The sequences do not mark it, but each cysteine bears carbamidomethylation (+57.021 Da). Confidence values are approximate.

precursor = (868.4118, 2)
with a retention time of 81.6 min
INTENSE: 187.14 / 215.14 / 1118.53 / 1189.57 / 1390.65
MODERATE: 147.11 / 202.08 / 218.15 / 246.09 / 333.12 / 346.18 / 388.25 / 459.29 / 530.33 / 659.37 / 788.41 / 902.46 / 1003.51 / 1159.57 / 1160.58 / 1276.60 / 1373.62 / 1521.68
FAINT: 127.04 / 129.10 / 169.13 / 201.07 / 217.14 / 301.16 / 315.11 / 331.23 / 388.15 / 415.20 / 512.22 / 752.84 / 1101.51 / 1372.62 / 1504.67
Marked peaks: 147.11 (y1 +K), 218.15 (y2 +A), 331.23 (y3 +L), 388.25 (y4 +G), 459.29 (y5 +A), 530.33 (y6 +A), 659.37 (y7 +E), 788.41 (y8 +E), 902.46 (y9 +N), 1003.51 (y10 +T), 1118.53 (y11 +D), 1189.57 (y12 +A), 1276.60 (y13 +S), 1390.65 (y14 +N), 1521.68 (y15 +M), 215.14 (b2 +TL), 346.18 (b3 +M), 129.10 (y1-18), 1101.51 (y11-17), 1373.62 (y14-17), 1504.67 (y15-17), 752.84 (y15-17^2+), 187.14 (a2), 202.08 (internal NS), 246.09 (internal MN), 315.11 (internal MNS-18), 333.12 (internal MNS), 388.15 (internal NSAD)
Putative peptide: TLMNSADTNEEAAGLAK - 0.99
Formula: C70H118N20O29S; Calculated mass: 1734.8094 Da; Intensity explained: 92%; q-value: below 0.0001; From protein: Endoplasmic reticulum transmembrane protein (4D656, G5EBI0); Location: 147-163; Observed mass: 1734.809 Da

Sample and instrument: The biological source of the sample is Caenorhabditis elegans. Experimental condition: material: whole animals, neuronal proteins labelled by TurboID; genotype: pan-neuronal pkc-1(A160E) gain of function; pan-neuronal TurboID; time: young adult; extract: streptavidin-enriched proteins, total peptides. Proteolysis was carried out with trypsin. The mass spectrometer used was Q Exactive HF, with HCD as the fragmentation method.